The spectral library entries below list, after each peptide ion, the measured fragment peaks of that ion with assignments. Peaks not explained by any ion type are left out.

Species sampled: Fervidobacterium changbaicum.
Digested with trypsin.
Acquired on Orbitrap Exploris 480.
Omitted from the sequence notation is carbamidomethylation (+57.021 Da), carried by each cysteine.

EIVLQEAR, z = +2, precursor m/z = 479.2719
• 215.14 : 999 a2
• 616.34 : 927 y5
• 715.41 : 861 y6
• 503.26 : 682 y4
• 243.13 : 359 b2
• 246.16 : 317 y2
• 375.20 : 239 y3
• 185.16 : 190 int(IV-CO)
• 175.12 : 186 y1
• 486.23 : 110 y4-NH3
• 225.12 : 105 b2-H2O
• 324.19 : 99 b3-H2O
• 242.15 : 77 int(LQ)
• 213.16 : 70 int(IV)
• 342.20 : 54 b3
• 485.25 : 52 y4-H2O
• 599.32 : 51 y5-NH3
• 229.13 : 36 y2-NH3
• 341.22 : 36 int(VLQ)
• 308.67 : 34 y5²⁺
• 158.09 : 33 y1-NH3
• 698.38 : 28 y6-NH3
• 258.11 : 26 int(QE)
• 357.19 : 23 y3-H2O
• 371.19 : 21 int(LQE)
• 252.13 : 18 y4²⁺
• 300.16 : 18 y5-NH3²⁺
• 470.27 : 14 parent-H2O²⁺
How sure: very high, 99%

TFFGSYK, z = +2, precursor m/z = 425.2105
• 221.13 : 999 a2
• 120.08 : 469 Imm-F
• 601.30 : 464 y5
• 136.08 : 365 Imm-Y
• 454.23 : 201 y4
• 129.10 : 200 y1-H2O
• 147.11 : 151 y1
• 310.18 : 147 y2
• 249.12 : 136 b2
• 292.13 : 90 int(FGS)
• 397.21 : 88 y3
• 130.09 : 66 y1-NH3
• 748.37 : 63 y6
• 205.10 : 57 int(FG)
• 177.10 : 53 int(FG-CO)
• 436.22 : 41 y4-H2O
• 274.12 : 39 int(FGS-H2O)
• 583.29 : 32 y5-H2O
• 267.15 : 31 int(FF-CO)
• 379.20 : 28 y3-H2O
• 292.17 : 25 y2-H2O
• 295.14 : 19 int(FF)
• 352.16 : 17 int(FFG)
How sure: very high, 99%

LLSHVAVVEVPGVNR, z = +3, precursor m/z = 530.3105
• 542.31 : 999 y5
• 271.66 : 618 y5²⁺
• 199.18 : 302 a2
• 175.12 : 214 y1
• 720.44 : 212 b7
• 948.55 : 208 b9
• 445.25 : 177 y4
• 621.37 : 158 b6
• 227.18 : 155 b2
• 819.50 : 140 b8
• 550.33 : 99 b5
• 770.41 : 82 y7
• 129.11 : 66 Imm-R
• 451.26 : 51 b4
• 641.37 : 46 y6
• 524.30 : 45 parent-H2O³⁺
• 388.23 : 34 y3
How sure: very high, 99%

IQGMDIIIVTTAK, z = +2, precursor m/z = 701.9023
• 1161.66 : 999 y11
• 129.10 : 800 y1-H2O
• 242.15 : 666 b2
• 225.12 : 407 b2-NH3
• 745.48 : 407 y7
• 632.40 : 360 y6
• 299.17 : 355 b3
• 420.25 : 320 y4
• 519.31 : 306 y5
• 147.11 : 291 y1
• 636.35 : 258 y12-H2O²⁺
• 973.59 : 258 y9
• 417.18 : 188 int(GMDI)
• 130.09 : 174 y1-NH3
• 858.57 : 165 y8
• 201.12 : 163 y2-NH3
• 214.16 : 153 a2
• 319.20 : 137 y3
• 218.15 : 103 y2
How sure: very high, 99%

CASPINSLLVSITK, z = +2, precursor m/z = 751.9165
• 319.11 : 999 b3
• 232.07 : 884 b2
• 1184.72 : 694 y11
• 204.08 : 669 a2
• 974.59 : 666 y9
• 129.10 : 382 y1-H2O
• 448.28 : 344 y4
• 1271.76 : 343 y12
• 133.04 : 301 a1
• 248.16 : 274 y2
• 860.56 : 265 y8
• 660.43 : 240 y6
• 1087.66 : 175 y10
• 547.34 : 175 y5
• 147.11 : 175 y1
• 301.09 : 153 b3-H2O
• 592.86 : 129 y11²⁺
How sure: very high, 99%